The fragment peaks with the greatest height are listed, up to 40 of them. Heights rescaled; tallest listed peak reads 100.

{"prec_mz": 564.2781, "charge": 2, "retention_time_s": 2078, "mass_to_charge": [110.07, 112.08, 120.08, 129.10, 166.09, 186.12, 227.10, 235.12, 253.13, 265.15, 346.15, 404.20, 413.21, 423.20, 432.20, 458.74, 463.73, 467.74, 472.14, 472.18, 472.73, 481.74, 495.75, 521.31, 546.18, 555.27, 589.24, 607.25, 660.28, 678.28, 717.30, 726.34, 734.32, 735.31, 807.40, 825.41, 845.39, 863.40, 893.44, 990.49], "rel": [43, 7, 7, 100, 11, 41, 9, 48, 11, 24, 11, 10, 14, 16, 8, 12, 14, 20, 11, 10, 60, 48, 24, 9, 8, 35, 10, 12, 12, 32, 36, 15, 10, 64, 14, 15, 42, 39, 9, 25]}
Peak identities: 110.07 -> imm(H); 120.08 -> imm(F); 166.09 -> y1; 186.12 -> internal-GK; 227.10 -> internal-PE; 235.12 -> b2; 265.15 -> y2; 346.15 -> b3-H2O; 423.20 -> b8-H2O 2+; 432.20 -> b8 2+; 472.73 -> b9-H2O 2+; 481.74 -> b9 2+; 495.75 -> y9 2+; 521.31 -> y5; 555.27 -> precursor-H2O 2+; 589.24 -> b5-H2O; 607.25 -> b5; 660.28 -> b6-H2O; 678.28 -> b6; 717.30 -> b7-H2O; 735.31 -> b7; 845.39 -> b8-H2O; 863.40 -> b8; 893.44 -> y8; 990.49 -> y9
Suggested sequence: HPEQDAGKVF
How sure: 99%
Mods: none
Calculated mass: 1126.5407 Da
Explained intensity: 71%
Cleavages seen: 7 of 9
From protein: WD repeat-containing protein 18 (WDR18, Q9BV38)
Protein's organism: Homo sapiens
Precursor neutral mass: 1126.542 Da
Order not shown by the fragments: E3-D5

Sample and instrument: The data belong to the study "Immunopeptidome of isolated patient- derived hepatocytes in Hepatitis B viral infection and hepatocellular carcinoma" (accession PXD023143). The material is from Homo sapiens. Sample conditions: extract: HLA-I bound peptides (immunoprecipitation). Enzyme field: none; sample not digested. The peptide ions were fragmented by HCD; the mass spectrometer was Orbitrap Fusion Lumos.